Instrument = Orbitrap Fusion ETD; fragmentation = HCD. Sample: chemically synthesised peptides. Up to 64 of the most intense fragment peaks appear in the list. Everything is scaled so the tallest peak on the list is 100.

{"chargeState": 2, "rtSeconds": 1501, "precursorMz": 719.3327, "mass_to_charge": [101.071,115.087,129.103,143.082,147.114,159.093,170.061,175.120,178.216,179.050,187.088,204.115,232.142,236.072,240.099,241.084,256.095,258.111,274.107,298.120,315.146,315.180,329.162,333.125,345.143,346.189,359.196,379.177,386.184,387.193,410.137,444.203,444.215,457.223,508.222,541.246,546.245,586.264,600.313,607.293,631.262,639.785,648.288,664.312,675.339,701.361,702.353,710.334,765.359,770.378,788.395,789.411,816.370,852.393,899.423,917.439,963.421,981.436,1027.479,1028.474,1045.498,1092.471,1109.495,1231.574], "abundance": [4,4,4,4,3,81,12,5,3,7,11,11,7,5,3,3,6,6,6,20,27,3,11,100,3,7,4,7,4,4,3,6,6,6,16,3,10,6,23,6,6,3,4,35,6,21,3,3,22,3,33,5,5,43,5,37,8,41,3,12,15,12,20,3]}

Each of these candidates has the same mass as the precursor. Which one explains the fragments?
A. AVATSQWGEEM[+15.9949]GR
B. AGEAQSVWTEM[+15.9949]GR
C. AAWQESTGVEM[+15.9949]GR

Choice C (AAWQESTGVEM[+15.9949]GR). A count of matched b and y ions gives 4 for A, 7 for B and 15 for C.

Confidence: 99%
Peaks accounted for: 175.12 [y1], 232.14 [y2], 379.18 [y3], 508.22 [y4], 607.29 [y5], 664.31 [y6], 765.36 [y7], 852.39 [y8], 981.44 [y9], 1109.50 [y10], 648.29 [y11(2+)], 143.08 [b2], 329.16 [b3], 457.22 [b4], 586.26 [b5], 315.18 [y3-CH4SO], 600.31 [y6-CH4SO], 701.36 [y7-CH4SO], 788.40 [y8-CH4SO], 917.44 [y9-CH4SO], 963.42 [y9-H2O], 1045.50 [y10-CH4SO], 1092.47 [y10-NH3], 546.25 [y10-H2O(2+)], 1231.57 [y11-CH4SO], 639.79 [y11-NH3(2+)], 115.09 [a2], 240.10 [internal-QE-H2O], 258.11 [internal-QE], 315.15 [internal-WQ], 345.14 [internal-QES], 386.18 [internal-AWQ], 387.19 [internal-TGVE], 101.07 [imm. Q], 159.09 [imm. W], 702.35 [y7-CH4SO M+1], 789.41 [y8-CH4SO M+1]